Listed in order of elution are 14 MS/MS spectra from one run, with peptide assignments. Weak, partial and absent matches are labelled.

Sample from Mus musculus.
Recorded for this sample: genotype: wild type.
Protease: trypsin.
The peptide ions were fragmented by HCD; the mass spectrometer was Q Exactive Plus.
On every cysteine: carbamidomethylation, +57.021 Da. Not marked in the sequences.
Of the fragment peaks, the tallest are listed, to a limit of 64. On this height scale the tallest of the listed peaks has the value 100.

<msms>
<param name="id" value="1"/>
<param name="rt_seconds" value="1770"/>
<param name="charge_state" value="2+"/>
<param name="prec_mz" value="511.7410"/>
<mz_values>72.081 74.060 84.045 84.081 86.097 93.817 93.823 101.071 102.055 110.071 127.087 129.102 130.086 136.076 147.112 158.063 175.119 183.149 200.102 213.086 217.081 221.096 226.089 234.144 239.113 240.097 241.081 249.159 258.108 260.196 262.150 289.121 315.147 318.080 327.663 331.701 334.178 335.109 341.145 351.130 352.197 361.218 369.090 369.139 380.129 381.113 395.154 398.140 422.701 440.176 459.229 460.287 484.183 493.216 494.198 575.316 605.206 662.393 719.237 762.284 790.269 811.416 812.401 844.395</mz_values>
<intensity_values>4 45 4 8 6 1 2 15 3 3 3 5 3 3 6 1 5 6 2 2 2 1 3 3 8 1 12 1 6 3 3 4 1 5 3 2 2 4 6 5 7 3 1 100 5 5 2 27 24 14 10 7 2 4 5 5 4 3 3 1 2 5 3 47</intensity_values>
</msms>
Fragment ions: nothing assigned
Rank 1: unidentified

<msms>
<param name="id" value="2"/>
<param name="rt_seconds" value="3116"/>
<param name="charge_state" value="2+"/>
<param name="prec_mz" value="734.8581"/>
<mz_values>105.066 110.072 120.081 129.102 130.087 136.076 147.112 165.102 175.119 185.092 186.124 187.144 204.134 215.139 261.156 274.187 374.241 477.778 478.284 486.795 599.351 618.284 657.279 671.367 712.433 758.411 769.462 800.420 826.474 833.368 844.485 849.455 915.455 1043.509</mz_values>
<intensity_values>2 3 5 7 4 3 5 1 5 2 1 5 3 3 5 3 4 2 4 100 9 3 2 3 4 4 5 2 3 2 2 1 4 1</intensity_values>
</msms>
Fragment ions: nothing assigned
Rank 1: unidentified

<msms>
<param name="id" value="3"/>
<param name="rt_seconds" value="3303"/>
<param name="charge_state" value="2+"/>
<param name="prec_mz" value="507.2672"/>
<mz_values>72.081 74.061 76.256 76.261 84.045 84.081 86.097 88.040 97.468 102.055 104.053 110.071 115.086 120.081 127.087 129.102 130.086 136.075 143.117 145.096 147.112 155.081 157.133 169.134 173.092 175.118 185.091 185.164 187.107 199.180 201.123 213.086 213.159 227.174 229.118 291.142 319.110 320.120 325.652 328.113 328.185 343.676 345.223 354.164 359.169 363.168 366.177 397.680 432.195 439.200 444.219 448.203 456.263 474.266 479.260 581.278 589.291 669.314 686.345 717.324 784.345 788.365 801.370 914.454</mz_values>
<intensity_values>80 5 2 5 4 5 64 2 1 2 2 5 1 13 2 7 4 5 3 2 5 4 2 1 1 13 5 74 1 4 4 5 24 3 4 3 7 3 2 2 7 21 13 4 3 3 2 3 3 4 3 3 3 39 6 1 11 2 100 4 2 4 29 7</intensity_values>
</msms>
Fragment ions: nothing assigned
Rank 1: no reliable match

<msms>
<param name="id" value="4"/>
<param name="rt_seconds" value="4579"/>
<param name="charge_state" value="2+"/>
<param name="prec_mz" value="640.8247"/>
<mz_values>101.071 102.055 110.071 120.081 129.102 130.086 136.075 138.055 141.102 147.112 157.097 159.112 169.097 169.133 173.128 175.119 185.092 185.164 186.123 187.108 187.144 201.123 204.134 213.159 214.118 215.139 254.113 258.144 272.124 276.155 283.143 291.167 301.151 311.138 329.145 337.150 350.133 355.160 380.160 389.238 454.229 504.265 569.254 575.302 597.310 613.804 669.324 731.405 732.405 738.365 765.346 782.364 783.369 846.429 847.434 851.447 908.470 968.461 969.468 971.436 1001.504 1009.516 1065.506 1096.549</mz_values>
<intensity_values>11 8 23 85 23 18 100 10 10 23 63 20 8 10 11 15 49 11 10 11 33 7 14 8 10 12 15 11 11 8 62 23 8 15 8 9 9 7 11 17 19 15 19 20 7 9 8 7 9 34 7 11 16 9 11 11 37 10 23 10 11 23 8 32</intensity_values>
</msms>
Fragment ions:
102.055	E immonium
110.071	H immonium
129.102	y1-H2O
130.086	y1-NH3
147.112	y1
173.128	a2
201.123	b2
258.144	y2-H2O
276.155	y2
389.238	y3
504.265	y4
Rank 1: TVNLDPHDLEK (85%)

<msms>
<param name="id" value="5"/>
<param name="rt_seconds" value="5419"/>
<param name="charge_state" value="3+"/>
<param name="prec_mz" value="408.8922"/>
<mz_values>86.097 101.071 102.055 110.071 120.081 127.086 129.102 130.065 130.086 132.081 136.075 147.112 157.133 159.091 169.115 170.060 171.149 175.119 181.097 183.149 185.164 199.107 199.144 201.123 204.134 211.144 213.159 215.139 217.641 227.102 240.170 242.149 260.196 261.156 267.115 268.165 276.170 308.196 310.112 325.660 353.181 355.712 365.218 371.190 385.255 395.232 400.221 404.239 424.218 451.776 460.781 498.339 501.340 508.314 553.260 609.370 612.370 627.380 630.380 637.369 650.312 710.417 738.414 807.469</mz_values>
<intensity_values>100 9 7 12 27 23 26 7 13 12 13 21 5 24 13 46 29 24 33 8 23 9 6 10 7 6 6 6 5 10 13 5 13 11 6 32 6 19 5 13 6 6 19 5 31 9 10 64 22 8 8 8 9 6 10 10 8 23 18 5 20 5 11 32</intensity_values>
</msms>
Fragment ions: nothing assigned
Rank 1: no reliable match

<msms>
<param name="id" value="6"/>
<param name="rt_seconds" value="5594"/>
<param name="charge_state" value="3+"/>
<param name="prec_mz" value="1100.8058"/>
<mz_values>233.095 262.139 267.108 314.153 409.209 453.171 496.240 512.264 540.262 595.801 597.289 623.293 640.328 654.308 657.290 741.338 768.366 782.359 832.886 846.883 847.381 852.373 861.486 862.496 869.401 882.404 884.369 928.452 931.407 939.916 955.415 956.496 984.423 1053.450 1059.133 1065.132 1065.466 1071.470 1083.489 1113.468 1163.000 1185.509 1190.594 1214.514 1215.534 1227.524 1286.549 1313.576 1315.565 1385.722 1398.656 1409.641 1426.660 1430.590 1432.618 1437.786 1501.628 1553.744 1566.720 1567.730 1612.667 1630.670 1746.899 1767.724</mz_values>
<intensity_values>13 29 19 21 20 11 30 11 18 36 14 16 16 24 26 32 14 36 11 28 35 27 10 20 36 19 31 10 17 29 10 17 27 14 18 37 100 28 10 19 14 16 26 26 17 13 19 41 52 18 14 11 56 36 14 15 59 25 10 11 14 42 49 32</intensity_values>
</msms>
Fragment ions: nothing assigned
Rank 1: no reliable match

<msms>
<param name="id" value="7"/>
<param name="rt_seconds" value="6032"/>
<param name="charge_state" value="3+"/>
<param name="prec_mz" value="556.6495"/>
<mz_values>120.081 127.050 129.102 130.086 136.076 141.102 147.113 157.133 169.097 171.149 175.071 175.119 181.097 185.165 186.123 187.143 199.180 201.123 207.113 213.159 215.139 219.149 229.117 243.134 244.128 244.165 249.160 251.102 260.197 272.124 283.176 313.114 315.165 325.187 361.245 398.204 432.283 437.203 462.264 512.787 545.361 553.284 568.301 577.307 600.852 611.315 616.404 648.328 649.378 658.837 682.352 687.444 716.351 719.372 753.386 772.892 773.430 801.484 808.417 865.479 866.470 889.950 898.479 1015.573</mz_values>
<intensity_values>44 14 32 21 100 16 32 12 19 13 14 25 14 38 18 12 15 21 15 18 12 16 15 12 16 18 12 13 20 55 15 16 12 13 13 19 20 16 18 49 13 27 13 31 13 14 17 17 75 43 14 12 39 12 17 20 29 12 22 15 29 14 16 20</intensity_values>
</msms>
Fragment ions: nothing assigned
Rank 1: unassigned

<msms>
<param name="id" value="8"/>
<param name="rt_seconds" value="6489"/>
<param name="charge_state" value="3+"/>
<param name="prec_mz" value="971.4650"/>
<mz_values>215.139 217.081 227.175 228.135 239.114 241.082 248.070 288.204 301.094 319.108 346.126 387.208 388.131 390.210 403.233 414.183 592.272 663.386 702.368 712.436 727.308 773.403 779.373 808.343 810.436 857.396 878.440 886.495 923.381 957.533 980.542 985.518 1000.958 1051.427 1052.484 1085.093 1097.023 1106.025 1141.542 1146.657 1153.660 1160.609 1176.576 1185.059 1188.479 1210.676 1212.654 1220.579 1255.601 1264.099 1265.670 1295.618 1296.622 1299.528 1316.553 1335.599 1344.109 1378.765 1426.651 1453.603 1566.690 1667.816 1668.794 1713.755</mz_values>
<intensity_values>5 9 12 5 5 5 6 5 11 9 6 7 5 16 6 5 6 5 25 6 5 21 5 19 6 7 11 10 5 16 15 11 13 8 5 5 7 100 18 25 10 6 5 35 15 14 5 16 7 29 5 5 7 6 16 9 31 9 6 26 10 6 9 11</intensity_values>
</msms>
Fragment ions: nothing assigned
Rank 1: unassigned

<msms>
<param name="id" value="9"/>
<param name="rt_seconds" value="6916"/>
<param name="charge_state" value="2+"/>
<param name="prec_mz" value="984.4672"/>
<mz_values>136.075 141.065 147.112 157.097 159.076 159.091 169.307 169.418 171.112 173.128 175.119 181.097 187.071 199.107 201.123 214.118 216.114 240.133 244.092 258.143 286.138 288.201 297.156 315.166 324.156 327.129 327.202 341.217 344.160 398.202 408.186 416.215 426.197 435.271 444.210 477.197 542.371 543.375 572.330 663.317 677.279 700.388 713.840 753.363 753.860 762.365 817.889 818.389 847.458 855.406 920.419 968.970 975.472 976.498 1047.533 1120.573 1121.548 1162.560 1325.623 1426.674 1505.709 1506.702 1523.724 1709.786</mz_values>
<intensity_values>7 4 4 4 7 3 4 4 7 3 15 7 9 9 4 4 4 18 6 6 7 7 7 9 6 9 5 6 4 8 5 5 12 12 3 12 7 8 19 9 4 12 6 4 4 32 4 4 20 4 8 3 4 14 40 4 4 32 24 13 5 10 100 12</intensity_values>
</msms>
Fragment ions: nothing assigned
Rank 1: unknown

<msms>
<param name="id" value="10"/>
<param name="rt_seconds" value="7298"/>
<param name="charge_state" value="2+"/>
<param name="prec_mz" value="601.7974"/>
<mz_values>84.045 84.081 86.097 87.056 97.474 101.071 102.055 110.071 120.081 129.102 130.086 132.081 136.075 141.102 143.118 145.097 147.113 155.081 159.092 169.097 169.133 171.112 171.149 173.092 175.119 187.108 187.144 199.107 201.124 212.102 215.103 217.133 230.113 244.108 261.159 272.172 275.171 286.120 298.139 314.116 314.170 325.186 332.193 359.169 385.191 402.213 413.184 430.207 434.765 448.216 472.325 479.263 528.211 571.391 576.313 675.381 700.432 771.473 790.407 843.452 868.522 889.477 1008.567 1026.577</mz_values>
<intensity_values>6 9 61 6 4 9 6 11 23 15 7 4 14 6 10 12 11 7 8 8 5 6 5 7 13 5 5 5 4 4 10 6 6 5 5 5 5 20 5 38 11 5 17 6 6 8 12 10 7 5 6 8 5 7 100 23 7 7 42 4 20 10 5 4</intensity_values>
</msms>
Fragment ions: nothing assigned
Rank 1: unknown

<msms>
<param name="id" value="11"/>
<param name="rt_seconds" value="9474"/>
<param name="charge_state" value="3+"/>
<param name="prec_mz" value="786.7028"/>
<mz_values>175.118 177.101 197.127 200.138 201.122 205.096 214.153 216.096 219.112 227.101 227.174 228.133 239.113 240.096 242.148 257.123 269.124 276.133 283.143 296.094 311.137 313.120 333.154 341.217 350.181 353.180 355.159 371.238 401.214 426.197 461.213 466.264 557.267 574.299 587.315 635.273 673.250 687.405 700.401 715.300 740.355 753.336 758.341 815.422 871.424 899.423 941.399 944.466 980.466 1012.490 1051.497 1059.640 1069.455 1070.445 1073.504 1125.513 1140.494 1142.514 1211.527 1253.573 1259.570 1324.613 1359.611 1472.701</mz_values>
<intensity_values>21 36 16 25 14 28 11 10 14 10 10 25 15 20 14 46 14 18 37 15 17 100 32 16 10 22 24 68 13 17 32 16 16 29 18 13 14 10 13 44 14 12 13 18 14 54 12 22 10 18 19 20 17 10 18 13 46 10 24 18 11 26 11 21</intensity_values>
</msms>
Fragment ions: nothing assigned
Rank 1: no peptide assigned

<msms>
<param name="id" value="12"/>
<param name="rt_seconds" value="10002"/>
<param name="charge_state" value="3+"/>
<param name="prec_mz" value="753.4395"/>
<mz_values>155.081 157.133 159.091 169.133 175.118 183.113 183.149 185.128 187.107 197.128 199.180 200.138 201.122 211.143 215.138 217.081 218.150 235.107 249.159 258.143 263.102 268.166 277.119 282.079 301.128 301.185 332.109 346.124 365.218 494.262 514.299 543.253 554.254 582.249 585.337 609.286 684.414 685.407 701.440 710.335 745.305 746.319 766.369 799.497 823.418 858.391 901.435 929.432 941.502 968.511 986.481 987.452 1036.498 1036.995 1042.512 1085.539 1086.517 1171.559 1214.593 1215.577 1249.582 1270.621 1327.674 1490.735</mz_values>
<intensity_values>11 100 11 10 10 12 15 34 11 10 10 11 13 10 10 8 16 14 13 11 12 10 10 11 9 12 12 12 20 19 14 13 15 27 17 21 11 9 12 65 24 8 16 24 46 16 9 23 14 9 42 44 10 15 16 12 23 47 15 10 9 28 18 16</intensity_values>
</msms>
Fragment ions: nothing assigned
Rank 1: no peptide assigned

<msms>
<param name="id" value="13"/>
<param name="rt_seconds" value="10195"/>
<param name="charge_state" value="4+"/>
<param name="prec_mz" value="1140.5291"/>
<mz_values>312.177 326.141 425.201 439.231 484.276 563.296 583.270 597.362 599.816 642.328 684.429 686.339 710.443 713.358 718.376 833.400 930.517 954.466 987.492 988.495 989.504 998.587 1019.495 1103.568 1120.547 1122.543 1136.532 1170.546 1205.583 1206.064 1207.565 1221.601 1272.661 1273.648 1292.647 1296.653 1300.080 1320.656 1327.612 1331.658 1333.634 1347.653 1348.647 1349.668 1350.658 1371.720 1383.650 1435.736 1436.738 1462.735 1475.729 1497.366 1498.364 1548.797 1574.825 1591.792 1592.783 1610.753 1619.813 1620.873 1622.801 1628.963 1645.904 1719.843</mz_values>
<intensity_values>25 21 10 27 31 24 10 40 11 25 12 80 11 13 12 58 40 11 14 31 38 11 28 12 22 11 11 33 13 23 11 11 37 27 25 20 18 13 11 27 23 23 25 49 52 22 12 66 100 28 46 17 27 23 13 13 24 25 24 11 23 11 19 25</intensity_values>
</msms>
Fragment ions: nothing assigned
Rank 1: no confident match

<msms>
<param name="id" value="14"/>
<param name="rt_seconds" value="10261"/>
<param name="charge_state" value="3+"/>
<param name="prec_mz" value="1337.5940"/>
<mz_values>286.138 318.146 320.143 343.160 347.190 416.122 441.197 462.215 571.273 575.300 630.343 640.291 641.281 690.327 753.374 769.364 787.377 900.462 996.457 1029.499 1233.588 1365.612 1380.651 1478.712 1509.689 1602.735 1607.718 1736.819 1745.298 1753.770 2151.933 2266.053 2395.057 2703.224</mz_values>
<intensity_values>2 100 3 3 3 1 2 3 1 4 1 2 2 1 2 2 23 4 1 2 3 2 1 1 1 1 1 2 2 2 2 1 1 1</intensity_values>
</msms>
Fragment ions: nothing assigned
Rank 1: unidentified